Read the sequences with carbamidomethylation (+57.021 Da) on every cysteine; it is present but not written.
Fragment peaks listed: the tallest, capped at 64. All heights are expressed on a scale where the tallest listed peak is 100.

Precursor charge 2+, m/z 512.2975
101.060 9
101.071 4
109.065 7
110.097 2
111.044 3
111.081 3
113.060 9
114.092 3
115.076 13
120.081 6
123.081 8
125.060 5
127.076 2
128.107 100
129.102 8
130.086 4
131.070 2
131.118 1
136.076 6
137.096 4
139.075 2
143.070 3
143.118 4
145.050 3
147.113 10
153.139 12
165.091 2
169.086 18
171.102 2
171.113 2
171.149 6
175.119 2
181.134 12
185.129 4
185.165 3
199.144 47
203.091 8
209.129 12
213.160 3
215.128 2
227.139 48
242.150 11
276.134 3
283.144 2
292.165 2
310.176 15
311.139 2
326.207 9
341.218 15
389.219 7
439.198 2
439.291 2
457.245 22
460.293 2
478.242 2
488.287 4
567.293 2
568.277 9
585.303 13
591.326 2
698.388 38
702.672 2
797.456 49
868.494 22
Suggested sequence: [Acetyl]-LAVLQFYK - 80%
Precursor neutral mass: 1022.580 Da
Matched peaks:
- y1 +K, 147.113
- y2 +Y, 310.176
- y3 +F, 457.245
- y4 +Q, 585.303
- y5 +L, 698.388
- y6 +V, 797.456
- y7 +A, 868.494
- b2 +[Acetyl]-LA, 227.139
- b3 +V, 326.207
- b4 +L, 439.291
- y1-18, 129.102
- y1-17, 130.086
- y2-18, 292.165
- y4-18, 567.293
- y4-17, 568.277
- b2-18, 209.129
- a1, 128.107
- a2, 199.144
- AV-28 internal, 143.118
- AV internal, 171.113
- VL-28 internal, 185.165
- VL internal, 213.160
- LQ internal, 242.150
- QF internal, 276.134
- FY-28 internal, 283.144
- FY internal, 311.139
- VLQ internal, 341.218
- LQF internal, 389.219
- QFY internal, 439.198
- VLQF internal, 488.287
- Q immonium, 101.071
- F immonium, 120.081
- Y immonium, 136.076

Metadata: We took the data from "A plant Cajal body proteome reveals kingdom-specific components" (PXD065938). Organism of origin: Nicotiana benthamiana. The enzyme used for digestion was trypsin. Peaks come from MaxQuant's processed lists, in which most multiply charged fragments are given as 1+.